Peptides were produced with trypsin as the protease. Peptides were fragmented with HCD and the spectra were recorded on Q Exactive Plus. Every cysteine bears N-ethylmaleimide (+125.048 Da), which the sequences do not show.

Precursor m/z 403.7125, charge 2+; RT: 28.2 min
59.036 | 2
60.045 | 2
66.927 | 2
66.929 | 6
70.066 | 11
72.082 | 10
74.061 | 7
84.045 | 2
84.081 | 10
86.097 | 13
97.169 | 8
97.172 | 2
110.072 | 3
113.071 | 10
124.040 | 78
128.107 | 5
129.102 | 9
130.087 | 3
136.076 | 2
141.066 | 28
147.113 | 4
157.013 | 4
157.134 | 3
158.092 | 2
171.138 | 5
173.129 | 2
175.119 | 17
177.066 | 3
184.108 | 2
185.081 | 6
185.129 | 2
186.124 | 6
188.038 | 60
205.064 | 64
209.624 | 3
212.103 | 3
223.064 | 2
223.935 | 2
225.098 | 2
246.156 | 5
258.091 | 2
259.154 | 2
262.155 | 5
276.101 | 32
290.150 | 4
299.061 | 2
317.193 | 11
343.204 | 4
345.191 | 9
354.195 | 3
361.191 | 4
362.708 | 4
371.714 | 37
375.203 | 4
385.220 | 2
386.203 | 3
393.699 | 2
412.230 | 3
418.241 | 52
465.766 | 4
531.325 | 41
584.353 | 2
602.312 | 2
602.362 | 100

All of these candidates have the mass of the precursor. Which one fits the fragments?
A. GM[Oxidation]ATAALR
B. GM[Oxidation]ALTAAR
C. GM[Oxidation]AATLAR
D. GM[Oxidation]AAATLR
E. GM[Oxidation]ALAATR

Answer: B

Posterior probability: 0.99
Labelled peaks: 602.362 [y6], 205.064 [b2], 418.241 [y4], 531.325 [y5], 371.714 [prec-CH4SO²⁺], 276.101 [b3], 141.066 [b2-CH4SO], 175.119 [y1], 86.097 [imm(L/I)], 317.193 [y3], 74.061 [imm(T)], 246.156 [y2], 375.203 [y7²⁺], 343.204 [y7-CH4SO²⁺], 212.103 [b3-CH4SO], 157.134 [int(AL-CO)], 209.624 [y4²⁺], 258.091 [b3-H2O], 158.092 [y1-NH3], 584.353 [y6-H2O], 185.129 [int(AL)]